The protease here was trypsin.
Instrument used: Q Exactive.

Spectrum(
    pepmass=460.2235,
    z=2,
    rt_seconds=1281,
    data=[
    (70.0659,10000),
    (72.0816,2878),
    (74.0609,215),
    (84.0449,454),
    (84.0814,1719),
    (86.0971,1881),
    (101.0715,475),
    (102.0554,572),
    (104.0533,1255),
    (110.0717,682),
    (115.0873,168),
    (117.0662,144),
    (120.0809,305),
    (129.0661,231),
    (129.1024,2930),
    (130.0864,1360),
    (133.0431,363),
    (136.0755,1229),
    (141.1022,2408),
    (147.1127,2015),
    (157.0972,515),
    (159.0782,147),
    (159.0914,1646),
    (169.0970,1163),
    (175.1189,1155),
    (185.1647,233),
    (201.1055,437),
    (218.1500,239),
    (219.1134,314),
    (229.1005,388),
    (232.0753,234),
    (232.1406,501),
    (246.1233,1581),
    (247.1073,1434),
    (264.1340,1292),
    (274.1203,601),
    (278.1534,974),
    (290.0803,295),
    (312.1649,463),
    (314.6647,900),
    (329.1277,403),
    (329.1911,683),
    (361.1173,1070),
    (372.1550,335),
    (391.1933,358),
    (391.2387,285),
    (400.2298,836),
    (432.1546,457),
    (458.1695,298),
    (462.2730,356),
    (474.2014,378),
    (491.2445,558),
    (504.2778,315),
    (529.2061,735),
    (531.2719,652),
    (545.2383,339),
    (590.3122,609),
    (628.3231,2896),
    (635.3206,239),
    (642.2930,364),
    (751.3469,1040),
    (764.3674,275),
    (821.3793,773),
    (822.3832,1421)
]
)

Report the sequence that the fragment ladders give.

Given a precursor m/z of 460.2235 and a charge of 2+, the neutral mass equals 918.432 Da.

In the y series, reading runs from the C-terminus and begins at water plus a proton (19.018):
y1 175.1189: +156.1011 = R
y2 232.1406: +57.0217 = G
y3 329.1911: +97.0505 = P
y4 400.2298: +71.0387 = A
y5 531.2719: +131.0421 = M
y6 628.3231: +97.0512 = P
From the last y ion to the whole peptide (MH+): 291.12 = possibly Q + Y (order not shown)

That gives [gap 291.12]PMAPGR; these steps do not settle the rest.

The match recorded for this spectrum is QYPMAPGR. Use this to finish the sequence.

291.12: QY, 291.122 by calculation
Calculated mass 918.438 Da; observed 918.432 Da.

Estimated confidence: 90%
Assigned peaks: Imm-P 70.0659, Imm-Q-NH3 84.0449, a1 101.0715, Imm-M 104.0533, Imm-Y 136.0755, y1 175.1189, y2 232.1406, a2 264.1340, b2-H2O 274.1203, y3-NH3 312.1649, y6++ 314.6647, y3 329.1911, b3-NH3 372.1550, y4 400.2298, y5 531.2719, y6 628.3231
Apparently also in the isolation window: PAC[+57.0215]EALMK, charge 2, m/z 460.22; its peaks: y1 147.1127, b2 169.0970, y2 278.1534, b3 329.1277, y3 391.2387, b4 458.1695, y4 462.2730, b5 529.2061, b6 642.2930, y6 751.3469, y7 822.3832